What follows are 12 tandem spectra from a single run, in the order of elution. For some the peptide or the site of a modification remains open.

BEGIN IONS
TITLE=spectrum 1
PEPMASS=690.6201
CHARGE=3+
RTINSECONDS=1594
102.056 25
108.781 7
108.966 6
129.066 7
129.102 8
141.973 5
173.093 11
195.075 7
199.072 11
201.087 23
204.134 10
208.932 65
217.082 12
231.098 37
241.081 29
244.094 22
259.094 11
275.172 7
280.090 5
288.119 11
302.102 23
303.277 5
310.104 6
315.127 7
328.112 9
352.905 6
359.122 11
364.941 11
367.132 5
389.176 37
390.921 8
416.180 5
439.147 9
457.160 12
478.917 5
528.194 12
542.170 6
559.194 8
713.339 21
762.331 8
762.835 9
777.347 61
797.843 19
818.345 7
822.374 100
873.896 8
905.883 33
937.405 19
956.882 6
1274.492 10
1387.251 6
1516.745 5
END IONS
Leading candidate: EESEAVRDC(cam)SEPM(ox)EEAGK with an M+1 precursor
Confidence: probable, 90%
Molecular formula: C80H129N23O37S2
Monoisotopic mass: 2067.8361 Da
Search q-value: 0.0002
Precursor neutral mass: 2068.838 Da (M+1 peak)
Residues the ladder does not order: S3-E4, V6-E11, P12-E15, G17-K18
Fragment assignments: 777.347 (y7); 389.176 (y7^2); 231.098 (a2); 905.883 (y16^2); 241.081 (b2-H2O); 102.056 (a1); 797.843 (y14^2); 457.160 (b4-H2O); 528.194 (b5-H2O); 259.094 (b2); 288.119 (SEA internal); 1274.492 (b11-H2O); 204.134 (y2); 328.112 (b3-H2O); 762.835 (y13^2 M+1); 762.331 (y13^2); 129.102 (y1-H2O); 275.172 (y3)

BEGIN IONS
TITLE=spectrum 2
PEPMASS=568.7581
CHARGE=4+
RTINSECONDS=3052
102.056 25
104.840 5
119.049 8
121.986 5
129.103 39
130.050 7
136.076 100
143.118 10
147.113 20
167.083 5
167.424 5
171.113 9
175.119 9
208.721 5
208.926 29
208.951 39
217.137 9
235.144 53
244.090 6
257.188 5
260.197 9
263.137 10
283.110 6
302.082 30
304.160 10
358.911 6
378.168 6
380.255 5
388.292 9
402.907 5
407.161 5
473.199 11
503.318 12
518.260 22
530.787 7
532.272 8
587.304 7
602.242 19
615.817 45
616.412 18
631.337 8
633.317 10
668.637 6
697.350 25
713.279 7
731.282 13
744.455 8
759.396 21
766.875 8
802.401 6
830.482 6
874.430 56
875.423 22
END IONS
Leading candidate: KDNDEEM(ox)YGNADEQLDKIK with an M+1 precursor
Confidence: confident, 99%
Molecular formula: C93H147N25O39S
Monoisotopic mass: 2270.0009 Da
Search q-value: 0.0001
Precursor neutral mass: 2271.003 Da (M+1 peak)
Residues the ladder does not order: K1-D4, N10-E13, Q14-L15
Fragment assignments: 136.076 (imm Y); 615.817 (y11^2); 129.103 (y1-H2O); 102.056 (imm E); 697.350 (y12^2); 147.113 (y1); 602.242 (b5); 731.282 (b6); 503.318 (y4); 473.199 (b4); 388.292 (y3); 260.197 (y2); 744.455 (y6); 713.279 (b6-H2O); 587.304 (y10^2)

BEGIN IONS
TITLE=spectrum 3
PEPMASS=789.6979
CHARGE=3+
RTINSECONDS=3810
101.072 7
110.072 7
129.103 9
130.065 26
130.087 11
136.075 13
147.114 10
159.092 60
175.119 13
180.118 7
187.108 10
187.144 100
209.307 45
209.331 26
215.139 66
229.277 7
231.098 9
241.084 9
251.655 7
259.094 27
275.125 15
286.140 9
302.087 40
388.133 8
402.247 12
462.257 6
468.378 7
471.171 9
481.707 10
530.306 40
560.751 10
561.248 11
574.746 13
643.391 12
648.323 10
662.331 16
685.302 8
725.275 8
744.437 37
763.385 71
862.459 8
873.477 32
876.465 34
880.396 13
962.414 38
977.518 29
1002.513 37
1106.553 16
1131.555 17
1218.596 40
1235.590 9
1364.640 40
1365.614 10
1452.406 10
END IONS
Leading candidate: HHQASTNEGWSEEETLQNLR with an M+1 precursor
Confidence: confident, 99%
Molecular formula: C98H148N32O37
Monoisotopic mass: 2365.0683 Da
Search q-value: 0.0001
Precursor neutral mass: 2366.072 Da (M+1 peak)
Residues the ladder does not order: Q3-S5, T6-G9, N18-L19
Fragment assignments: 159.092 (imm W); 530.306 (y4); 1218.596 (y10); 962.414 (b9); 1002.513 (y8); 744.437 (y6); 873.477 (y7); 1131.555 (y9); 275.125 (b2); 574.746 (b10^2); 175.119 (y1); 402.247 (y3); 643.391 (y5); 561.248 (b5); 481.707 (b9^2); 388.133 (EEE internal); 110.072 (imm H); 101.072 (imm Q)

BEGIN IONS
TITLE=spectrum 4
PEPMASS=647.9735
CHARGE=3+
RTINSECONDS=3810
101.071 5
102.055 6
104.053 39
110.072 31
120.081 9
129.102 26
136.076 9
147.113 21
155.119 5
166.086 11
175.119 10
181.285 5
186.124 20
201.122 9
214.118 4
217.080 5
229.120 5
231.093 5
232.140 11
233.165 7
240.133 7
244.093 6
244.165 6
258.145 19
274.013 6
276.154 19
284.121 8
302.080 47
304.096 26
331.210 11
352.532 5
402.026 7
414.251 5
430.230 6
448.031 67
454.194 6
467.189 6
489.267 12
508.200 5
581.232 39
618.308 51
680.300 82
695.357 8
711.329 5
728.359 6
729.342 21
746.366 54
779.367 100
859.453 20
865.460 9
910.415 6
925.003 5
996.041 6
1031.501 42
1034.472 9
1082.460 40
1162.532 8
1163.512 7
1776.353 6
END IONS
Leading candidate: NVDHDVVMGDLQENVEK with an M+1 precursor
Confidence: confident, 99%
Molecular formula: C80H129N23O31S
Monoisotopic mass: 1939.8946 Da
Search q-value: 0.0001
Precursor neutral mass: 1940.899 Da (M+1 peak)
Residues the ladder does not order: N1-V2, D3-D5, G9-D10, N14-V15
Fragment assignments: 779.367 (b7); 680.300 (b6); 746.366 (y6); 618.308 (y5); 1031.501 (y9); 1082.460 (b10); 104.053 (imm M); 581.232 (b5); 110.072 (imm H); 129.102 (y1-H2O); 304.096 (MGD internal); 147.113 (y1); 729.342 (y6-NH3); 186.124 (a2); 859.453 (y7); 258.145 (y2-H2O); 276.154 (y2); 489.267 (y4); 201.122 (DL-CO internal); 1162.532 (y10); 467.189 (VDHD internal); 102.055 (imm E); 430.230 (y7^2); 728.359 (y6-H2O); 910.415 (b8); 244.093 (EN internal); 229.120 (DL internal); 101.071 (imm Q); 214.118 (b2)

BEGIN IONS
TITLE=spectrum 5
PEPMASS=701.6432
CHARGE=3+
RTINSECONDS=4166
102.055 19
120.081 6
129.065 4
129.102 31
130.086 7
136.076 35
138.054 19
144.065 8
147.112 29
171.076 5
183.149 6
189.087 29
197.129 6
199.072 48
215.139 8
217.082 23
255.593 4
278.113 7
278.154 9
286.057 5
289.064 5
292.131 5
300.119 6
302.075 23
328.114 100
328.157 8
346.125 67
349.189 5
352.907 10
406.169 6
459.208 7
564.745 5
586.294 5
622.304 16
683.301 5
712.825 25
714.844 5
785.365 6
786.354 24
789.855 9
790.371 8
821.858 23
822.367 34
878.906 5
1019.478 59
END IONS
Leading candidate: DTEIAM(ox)GGYQPHYSWAMK with an M+2 precursor
Confidence: confident, 99%
Molecular formula: C93H133N23O29S2
Monoisotopic mass: 2099.9081 Da
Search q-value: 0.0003
Precursor neutral mass: 2101.908 Da (M+2 peak)
Residues the ladder does not order: D1-T2, A5-M6, G7-Q10, P11-H12, S14-W15
Fragment assignments: 328.114 (b3-H2O); 346.125 (b3); 1019.478 (y8); 199.072 (b2-H2O); 136.076 (imm Y); 129.102 (y1-H2O); 147.112 (y1); 189.087 (a2); 712.825 (y12^2); 821.858 (y14^2); 217.082 (b2); 102.055 (imm E); 622.304 (y5); 278.154 (y2); 278.113 (GGY internal); 459.208 (b4); 130.086 (y1-NH3); 785.365 (y6); 406.169 (GGYQ internal); 349.189 (y3); 292.131 (YQ internal)

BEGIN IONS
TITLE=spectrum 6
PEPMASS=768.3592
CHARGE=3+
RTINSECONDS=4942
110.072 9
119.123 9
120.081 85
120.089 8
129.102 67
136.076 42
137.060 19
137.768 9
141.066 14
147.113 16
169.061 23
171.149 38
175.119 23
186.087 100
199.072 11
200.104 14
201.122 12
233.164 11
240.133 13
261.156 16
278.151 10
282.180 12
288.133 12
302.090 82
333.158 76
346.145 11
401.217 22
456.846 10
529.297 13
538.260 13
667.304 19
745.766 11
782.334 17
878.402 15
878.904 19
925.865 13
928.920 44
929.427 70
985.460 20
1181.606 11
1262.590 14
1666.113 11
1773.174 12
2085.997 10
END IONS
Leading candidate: ANFITGEKLDM(ox)GNLDEEYAR with an M+1 precursor
Confidence: probable, 90%
Molecular formula: C98H152N26O36S
Monoisotopic mass: 2301.0583 Da
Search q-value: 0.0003
Precursor neutral mass: 2302.056 Da (M+1 peak)
Residues the ladder does not order: A1-N2, G6-L14, E17-A19
Fragment assignments: 186.087 (b2); 120.081 (imm F); 333.158 (b3); 929.427 (y16^2 M+1); 928.920 (y16^2); 136.076 (imm Y); 175.119 (y1); 169.061 (b2-NH3); 985.460 (y17^2); 667.304 (y5); 878.904 (y15^2 M+1); 782.334 (y6); 878.402 (y15^2); 538.260 (y4)

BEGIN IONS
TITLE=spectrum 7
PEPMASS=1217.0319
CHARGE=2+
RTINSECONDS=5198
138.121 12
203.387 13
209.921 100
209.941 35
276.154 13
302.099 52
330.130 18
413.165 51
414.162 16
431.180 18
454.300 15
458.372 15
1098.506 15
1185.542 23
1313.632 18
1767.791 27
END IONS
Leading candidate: DDVTFSPNDQQSADTFM(ox)QLEK with an M+1 precursor
Confidence: probable, 90%
Molecular formula: C102H154N26O41S
Monoisotopic mass: 2431.0485 Da
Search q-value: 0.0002
Precursor neutral mass: 2432.049 Da (M+1 peak)
Residues the ladder does not order: D1-V3, F5-S6, P7-Q11, A13-L19, E20-K21
Fragment assignments: 413.165 (b4-H2O); 1767.791 (y15); 1185.542 (y10); 431.180 (b4); 330.130 (b3); 414.162 (SPND internal); 1098.506 (y9); 276.154 (y2)

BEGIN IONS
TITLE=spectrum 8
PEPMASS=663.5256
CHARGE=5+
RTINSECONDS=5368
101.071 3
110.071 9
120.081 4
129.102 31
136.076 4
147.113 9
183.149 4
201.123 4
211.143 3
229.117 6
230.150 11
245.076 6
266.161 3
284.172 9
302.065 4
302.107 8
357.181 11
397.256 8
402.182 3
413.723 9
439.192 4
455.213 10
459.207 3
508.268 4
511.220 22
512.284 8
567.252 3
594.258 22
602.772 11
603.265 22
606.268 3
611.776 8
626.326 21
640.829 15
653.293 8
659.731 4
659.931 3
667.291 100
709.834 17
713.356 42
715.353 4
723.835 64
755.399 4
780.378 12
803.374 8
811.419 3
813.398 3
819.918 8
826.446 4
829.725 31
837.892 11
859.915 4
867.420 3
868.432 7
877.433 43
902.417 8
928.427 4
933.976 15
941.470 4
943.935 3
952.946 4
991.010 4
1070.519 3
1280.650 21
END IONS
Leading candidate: ERDSFDRDPSQLLDETKPLEDLSNDLHK with an M+1 precursor
Confidence: confident, 99%
Molecular formula: C140H222N40O53
Monoisotopic mass: 3311.5906 Da
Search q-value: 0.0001
Precursor neutral mass: 3312.592 Da (M+1 peak)
Residues the ladder does not order: E1-D8, P9-S10, P18-L19
Fragment assignments: 667.291 (b11^2); 723.835 (b12^2); 877.433 (y15^2); 713.356 (y6); 829.725 (b21^3); 129.102 (y1-H2O); 603.265 (b10^2); 594.258 (b10-H2O^2); 511.220 (b8^2); 626.326 (y5); 1280.650 (y11); 933.976 (y16^2); 640.829 (y11^2); 780.378 (b13^2); 837.892 (b14^2); 230.150 (TK internal); 357.181 (y6^2); 455.213 (PLED internal); 284.172 (y2); 110.071 (imm H); 413.723 (y7^2); 147.113 (y1); 512.284 (y4); 819.918 (y14^2); 397.256 (y3); 902.417 (b15^2); 868.432 (y15-H2O^2); 229.117 (LD internal); 245.076 (DE internal); 183.149 (PL-CO internal); 952.946 (b16^2); 120.081 (imm F); 941.470 (y8); 755.399 (y13^2); 201.123 (LS internal); 659.731 (precursor-H2O^5); 826.446 (y7); 1070.519 (y9); 459.207 (LDET internal); 211.143 (PL internal); 266.161 (y2-H2O); 101.071 (imm Q); 867.420 (b22^3); 659.931 (precursor-H2O^5 M+1); 943.935 (b16-H2O^2)

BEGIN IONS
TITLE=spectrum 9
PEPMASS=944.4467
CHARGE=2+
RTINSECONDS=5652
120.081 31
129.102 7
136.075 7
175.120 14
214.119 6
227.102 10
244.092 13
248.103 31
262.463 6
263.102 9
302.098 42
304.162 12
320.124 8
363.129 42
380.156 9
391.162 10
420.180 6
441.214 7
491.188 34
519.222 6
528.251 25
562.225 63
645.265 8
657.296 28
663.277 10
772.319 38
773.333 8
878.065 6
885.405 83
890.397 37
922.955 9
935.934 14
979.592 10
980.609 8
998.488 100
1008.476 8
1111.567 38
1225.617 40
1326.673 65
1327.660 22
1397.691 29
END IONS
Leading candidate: (carb)-GFDQATNIILDESHER
Confidence: probable, 90%
Molecular formula: C79H122N24O30
Monoisotopic mass: 1886.8759 Da
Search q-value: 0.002
Protein match: Sm-like protein LSM8 (LSM8, Q8VYI0)
Location: 31-46
Organism: Arabidopsis thaliana
Precursor neutral mass: 1886.879 Da
Residues the ladder does not order: G1-F2
Fragment assignments: 998.488 (y8); 885.405 (y7); 1326.673 (y11); 562.225 (b5); 363.129 (b3); 1225.617 (y10); 1111.567 (y9); 772.319 (y6); 890.397 (b8); 491.188 (b4); 248.103 (b2); 120.081 (imm F); 1397.691 (y12); 657.296 (y5); 528.251 (y4); 175.120 (y1); 935.934 (precursor-NH3^2); 244.092 (DQ internal); 304.162 (y2); 391.162 (FDQ internal); 663.277 (b6); 263.102 (FD internal); 645.265 (b6-H2O); 441.214 (y3)

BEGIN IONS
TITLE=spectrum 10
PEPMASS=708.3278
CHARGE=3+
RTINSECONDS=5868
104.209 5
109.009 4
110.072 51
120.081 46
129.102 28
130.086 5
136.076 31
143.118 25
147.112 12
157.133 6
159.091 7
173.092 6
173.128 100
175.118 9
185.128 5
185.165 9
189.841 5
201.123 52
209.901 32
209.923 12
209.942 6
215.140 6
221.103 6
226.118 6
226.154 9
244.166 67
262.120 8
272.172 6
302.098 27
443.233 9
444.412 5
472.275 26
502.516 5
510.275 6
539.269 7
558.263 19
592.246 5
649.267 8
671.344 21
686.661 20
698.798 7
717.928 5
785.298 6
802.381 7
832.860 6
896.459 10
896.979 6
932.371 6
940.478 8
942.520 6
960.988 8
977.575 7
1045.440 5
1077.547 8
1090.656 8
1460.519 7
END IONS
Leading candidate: HM(ox)QENEFLHDVFSFTPK with an M+1 precursor
Confidence: confident, 98%
Molecular formula: C96H136N24O29S
Monoisotopic mass: 2120.9626 Da
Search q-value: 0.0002
Protein match: Interferon-related developmental regulator family protein / IFRD protein family (SAT32, F4HUS5)
Location: 372-388
Organism: Arabidopsis thaliana
Precursor neutral mass: 2121.962 Da (M+1 peak)
Residues the ladder does not order: H1-E6, F12-T15
Fragment assignments: 244.166 (y2); 110.072 (imm H); 120.081 (imm F); 129.102 (y1-H2O); 686.661 (precursor-CH4SO^3); 147.112 (y1); 226.154 (y2-H2O); 1077.547 (y9); 649.267 (b10^2); 940.478 (y8); 539.269 (y9^2); 698.798 (b11^2); 932.371 (b7); 221.103 (b2-CH4SO); 785.298 (b6); 1045.440 (b8); 592.246 (b5-CH4SO); 130.086 (y1-NH3)

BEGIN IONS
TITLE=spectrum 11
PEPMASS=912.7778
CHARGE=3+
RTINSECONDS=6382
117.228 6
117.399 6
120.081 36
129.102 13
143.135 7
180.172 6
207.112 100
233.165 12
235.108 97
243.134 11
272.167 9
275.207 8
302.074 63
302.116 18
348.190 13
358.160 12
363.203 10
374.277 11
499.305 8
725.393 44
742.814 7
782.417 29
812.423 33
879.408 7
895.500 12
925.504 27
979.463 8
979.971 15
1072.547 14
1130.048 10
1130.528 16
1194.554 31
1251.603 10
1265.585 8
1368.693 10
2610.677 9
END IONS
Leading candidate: SFIEDSVSFMSHGGQLDFYDVVKK with an M+1 precursor
Confidence: probable, 90%
Molecular formula: C124H183N29O39S
Monoisotopic mass: 2734.2949 Da
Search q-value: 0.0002
Precursor neutral mass: 2735.312 Da (M+1 peak)
Residues the ladder does not order: S1-F2, S6-V7, S8-H12, G13-V21
Fragment assignments: 207.112 (a2); 235.108 (b2); 120.081 (imm F); 1194.554 (y21^2); 979.971 (y17^2 M+1); 1072.547 (y19^2); 348.190 (b3); 129.102 (y1-H2O); 358.160 (IED internal); 243.134 (IE internal); 374.277 (y3); 1130.048 (y20^2); 1368.693 (y12); 979.463 (y17^2); 275.207 (y2)

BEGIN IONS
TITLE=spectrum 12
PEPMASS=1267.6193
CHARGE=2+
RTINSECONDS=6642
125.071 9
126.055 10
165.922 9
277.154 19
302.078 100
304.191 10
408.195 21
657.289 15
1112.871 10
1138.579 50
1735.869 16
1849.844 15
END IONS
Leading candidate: IYMYLNGPGGDLTPSLAIYDTMK with an M+1 precursor
Confidence: possible, 40%
Lower-ranked matches: IYMYLN(deam)GPGGDLTPSLAIYDTMK, unlikely, 20%
The extra dalton could be deamidation or an isotope peak.
Precursor neutral mass: 2533.224 Da (M+1 peak)
Fragment assignments, taking the likeliest candidate: 1138.579 (y10); 408.195 (b3); 277.154 (b2); 1735.869 (y17); 657.289 (y5)

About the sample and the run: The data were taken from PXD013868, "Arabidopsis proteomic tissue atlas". The sample comes from Arabidopsis thaliana. Sample details: strain: Columbia-0; genotype: wild type. The proteins had been digested by trypsin. The spectra come from Q Exactive HF, and fragmentation was by HCD.